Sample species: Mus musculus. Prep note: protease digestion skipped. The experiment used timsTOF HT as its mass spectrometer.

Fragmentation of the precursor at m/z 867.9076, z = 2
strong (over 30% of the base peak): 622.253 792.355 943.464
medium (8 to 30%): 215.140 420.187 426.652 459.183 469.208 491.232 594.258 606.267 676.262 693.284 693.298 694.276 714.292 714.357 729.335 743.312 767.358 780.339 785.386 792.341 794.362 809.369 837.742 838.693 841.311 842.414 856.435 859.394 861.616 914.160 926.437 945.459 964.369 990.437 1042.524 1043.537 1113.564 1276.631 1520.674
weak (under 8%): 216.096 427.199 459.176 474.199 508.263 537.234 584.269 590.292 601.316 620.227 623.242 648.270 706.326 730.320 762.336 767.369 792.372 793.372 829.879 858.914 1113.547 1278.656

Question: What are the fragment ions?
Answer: 215.140 is y2 +PV, 714.357 is y6, 785.386 is y7 +A, 856.435 is y8 +A, 943.464 is y9 +S, 1042.524 is y10 +V, 1113.564 is y11 +A, 1276.631 is y12 +Y, 459.183 is b4, 622.253 is b5 +Y, 693.284 is b6 +A, 792.355 is b7 +V, 1520.674 is b14, 809.369 is b15++ +P, 767.369 is y7-H2O, 926.437 is y9-NH3, 676.262 is b6-NH3, 594.258 is a5, 858.914 is prec-H2O++, 859.394 is prec-NH3++, 420.187 is internal-QQY

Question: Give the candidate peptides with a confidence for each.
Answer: SDQQYAVSAANRNDPV
Assignment confidence: 0.99

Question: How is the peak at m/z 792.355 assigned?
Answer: m/z 792.355 = b7; the first 7 residues (SDQQYAV), charge 1+.

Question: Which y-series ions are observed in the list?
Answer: y2, y6, y7, y8, y9, y10, y11 and y12.

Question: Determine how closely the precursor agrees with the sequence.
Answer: Calculated m/z 867.9057 implies an error of +2.2 ppm.